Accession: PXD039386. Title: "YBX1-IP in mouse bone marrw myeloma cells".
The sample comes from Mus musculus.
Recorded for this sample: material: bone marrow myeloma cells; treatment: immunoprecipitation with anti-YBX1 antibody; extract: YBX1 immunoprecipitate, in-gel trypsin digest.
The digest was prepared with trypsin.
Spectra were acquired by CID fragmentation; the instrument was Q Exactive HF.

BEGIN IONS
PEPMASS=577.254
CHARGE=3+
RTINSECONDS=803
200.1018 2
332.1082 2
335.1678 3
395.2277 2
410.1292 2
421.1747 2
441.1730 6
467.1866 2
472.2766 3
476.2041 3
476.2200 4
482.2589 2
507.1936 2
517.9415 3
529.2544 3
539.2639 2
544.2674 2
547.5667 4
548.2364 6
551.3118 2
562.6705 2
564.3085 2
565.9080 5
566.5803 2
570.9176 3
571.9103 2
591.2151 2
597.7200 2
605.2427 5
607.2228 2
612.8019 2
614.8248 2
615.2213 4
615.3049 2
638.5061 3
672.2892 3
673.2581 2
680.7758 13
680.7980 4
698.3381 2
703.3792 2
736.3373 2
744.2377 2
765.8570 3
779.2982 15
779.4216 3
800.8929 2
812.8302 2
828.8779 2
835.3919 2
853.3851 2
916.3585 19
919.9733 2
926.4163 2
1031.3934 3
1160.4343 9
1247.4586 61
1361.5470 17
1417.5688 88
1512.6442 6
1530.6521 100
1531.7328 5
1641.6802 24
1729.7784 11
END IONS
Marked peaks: [(200.1018, "b2+"), (332.1082, "int SED"), (476.2041, "y4+"), (507.1936, "y8-H2O++"), (615.2213, "y10-H2O++"), (680.7758, "y11++"), (779.2982, "y6+"), (916.3585, "y7+"), (1031.3934, "y8+"), (1160.4343, "y9+"), (1247.4586, "y10+"), (1417.5688, "y12+"), (1512.6442, "y13-H2O+"), (1530.6521, "y13+"), (1641.6802, "y14-NH3+")]
Proposed peptide: AQLGISEDHC(+71.04)EGEDR
Estimated confidence: fair
Also possible: none
Measured neutral mass: 1728.740 Da